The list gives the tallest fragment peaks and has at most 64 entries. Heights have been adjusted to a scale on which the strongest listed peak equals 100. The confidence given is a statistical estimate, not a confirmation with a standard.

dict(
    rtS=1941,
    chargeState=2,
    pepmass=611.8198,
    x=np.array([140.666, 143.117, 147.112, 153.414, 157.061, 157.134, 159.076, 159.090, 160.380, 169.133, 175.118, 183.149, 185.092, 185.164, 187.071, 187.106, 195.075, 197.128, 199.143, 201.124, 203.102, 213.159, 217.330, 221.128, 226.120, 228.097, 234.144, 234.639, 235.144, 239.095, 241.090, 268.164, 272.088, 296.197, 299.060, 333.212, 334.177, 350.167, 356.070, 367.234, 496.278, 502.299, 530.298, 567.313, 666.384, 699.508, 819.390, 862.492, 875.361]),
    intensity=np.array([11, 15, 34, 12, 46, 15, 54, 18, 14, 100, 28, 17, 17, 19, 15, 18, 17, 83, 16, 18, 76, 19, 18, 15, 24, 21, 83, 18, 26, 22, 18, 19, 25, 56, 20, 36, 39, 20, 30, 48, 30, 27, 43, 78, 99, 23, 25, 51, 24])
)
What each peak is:
147.11: y1
234.14: y2
333.21: y3
496.28: y4
567.31: y5
666.38: y6
862.49: y8
159.08: b2
228.10: b3-H2O
296.20: internal PVV
334.18: internal VAY
350.17: internal YVS
367.23: internal PVVA
530.30: internal PVVAY
Candidate: ASSDPVVAYVSK
Reliability: 99%
Formula: C54H87N13O19
Calculated mass: 1221.6241 Da
Bonds covered: 8 of 11
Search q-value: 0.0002
Precursor neutral mass: 1221.625 Da

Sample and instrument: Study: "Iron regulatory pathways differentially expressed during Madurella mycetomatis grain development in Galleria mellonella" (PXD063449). Sample species: Madurella mycetomatis. Conditions of this sample: strain: MM55; material: mycelia; treatment: iron limitation; time: 7 days; medium: iron-deplete yeast nitrogen base with glucose and glutamine, pH 6.5; extract: SDS lysate, FASP tryptic digest. Protease: trypsin. MS2 spectra: HCD, acquired on Q Exactive.